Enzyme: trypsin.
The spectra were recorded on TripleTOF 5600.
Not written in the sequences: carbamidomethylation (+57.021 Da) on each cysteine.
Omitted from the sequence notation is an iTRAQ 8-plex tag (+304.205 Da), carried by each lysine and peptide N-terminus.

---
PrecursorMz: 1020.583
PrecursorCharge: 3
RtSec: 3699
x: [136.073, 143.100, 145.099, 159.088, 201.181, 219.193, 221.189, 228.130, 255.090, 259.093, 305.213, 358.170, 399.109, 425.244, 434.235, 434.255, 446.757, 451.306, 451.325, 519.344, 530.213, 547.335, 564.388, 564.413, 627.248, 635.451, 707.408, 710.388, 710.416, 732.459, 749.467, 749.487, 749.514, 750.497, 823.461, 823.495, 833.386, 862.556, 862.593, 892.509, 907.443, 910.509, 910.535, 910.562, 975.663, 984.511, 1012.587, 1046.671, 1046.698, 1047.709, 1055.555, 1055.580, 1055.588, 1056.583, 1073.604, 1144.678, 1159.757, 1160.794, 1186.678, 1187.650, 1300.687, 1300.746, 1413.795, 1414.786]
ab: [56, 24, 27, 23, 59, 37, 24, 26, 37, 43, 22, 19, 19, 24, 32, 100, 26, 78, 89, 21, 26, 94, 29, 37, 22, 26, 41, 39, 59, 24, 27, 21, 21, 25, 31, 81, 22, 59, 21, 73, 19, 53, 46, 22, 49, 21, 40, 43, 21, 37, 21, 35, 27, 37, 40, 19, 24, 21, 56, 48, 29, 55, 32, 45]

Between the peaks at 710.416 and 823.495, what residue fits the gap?
Delta = 113.079; match: leucine or isoleucine (L/I) (residue mass 113.084).

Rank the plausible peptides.
EIYLSYLNLEDDGAIAIINALK, probability 0.99

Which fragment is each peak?
305.213 = cleaved tag, 434.255 = b1+, 451.325 = y1+, 519.344 = a2+, 547.335 = b2+, 564.413 = y2+, 635.451 = y3+, 710.416 = b3+, 732.459 = y4-NH3+, 749.487 = y4+, 823.495 = b4+, 862.556 = y5+, 892.509 = b5-H2O+, 910.509 = b5+, 975.663 = y6+, 1046.698 = y7+, 1055.580 = b6-H2O+, 1056.583 = b6-H2O+ isotope, 1073.604 = b6+, 1159.757 = y8+, 1186.678 = b7+, 1300.687 = b8+, 1413.795 = b9+, 1414.786 = b9+ isotope